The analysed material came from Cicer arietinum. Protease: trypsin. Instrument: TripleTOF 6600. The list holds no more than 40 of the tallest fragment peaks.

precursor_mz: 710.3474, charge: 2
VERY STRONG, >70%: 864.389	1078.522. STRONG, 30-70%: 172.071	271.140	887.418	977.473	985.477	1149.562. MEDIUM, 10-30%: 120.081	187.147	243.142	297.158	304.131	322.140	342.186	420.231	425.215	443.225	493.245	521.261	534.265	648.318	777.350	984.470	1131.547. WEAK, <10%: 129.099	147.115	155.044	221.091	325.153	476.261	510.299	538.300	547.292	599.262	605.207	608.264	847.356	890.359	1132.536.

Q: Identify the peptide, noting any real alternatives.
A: GNVATISENNC(cam)LK
Match probability: 0.99

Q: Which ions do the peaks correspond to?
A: 1078.522 y9, 864.389 y7, 1149.562 y10, 172.071 b2, 271.140 b3, 977.473 y8, 648.318 y5, 777.350 y6, 243.142 a3, 425.215 b5-H2O, 1131.547 y10-H2O, 420.231 y3, 534.265 y4, 443.225 b5, 155.044 b2-NH3, 147.115 y1, 325.153 b4-NH3, 538.300 b6-H2O, 1132.536 y10-NH3, 847.356 y7-NH3

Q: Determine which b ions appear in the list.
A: b2, b3 and b5.

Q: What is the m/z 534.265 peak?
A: You are looking at y4 at m/z 534.265, which corresponds to the last 4 residues (NCLK), charge 1+.

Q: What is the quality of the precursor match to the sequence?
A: The deviation from the calculated m/z of 710.3485 is -1.5 ppm.

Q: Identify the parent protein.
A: Glycosyltransferase (LOC101510567, A0A1S2XT11), residues 263 to 275.